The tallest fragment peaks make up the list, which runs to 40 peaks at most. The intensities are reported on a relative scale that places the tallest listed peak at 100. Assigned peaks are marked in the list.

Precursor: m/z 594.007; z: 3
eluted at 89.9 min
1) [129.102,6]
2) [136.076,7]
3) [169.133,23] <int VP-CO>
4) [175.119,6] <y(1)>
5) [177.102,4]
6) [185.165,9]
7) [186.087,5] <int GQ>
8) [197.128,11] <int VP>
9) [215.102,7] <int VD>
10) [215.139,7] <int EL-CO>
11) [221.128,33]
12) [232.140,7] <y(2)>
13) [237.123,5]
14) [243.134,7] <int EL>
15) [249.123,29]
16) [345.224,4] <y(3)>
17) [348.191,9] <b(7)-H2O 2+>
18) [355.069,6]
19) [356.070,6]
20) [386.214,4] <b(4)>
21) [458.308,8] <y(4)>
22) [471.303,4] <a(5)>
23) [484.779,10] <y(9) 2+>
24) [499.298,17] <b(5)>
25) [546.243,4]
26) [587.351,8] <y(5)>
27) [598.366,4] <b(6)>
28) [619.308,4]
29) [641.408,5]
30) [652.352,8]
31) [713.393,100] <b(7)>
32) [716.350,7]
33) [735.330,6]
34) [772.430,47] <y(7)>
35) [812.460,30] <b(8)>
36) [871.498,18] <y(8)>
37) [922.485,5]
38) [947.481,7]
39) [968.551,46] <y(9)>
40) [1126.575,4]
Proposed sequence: RTGAIVDVPVGQELLGR
Probability correct: 99%
PTMs: none
Molecular formula: C77H134N24O24
Bonds covered: 12 of 16
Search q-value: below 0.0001
Source protein: ATP synthase subunit alpha (atp5fa1, A0A8C4ECD8)
Location: 137-153
Species: Dicentrarchus labrax
Precursor neutral mass: 1778.999 Da
Stretches of unproven order: R1-A4, G11-Q12

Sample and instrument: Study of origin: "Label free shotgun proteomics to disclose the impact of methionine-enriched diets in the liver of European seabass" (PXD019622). The material is from Dicentrarchus labrax. The sample: material: liver; time: 85 days of feeding. Digestion of the proteins employed trypsin. Which instrument? Q Exactive.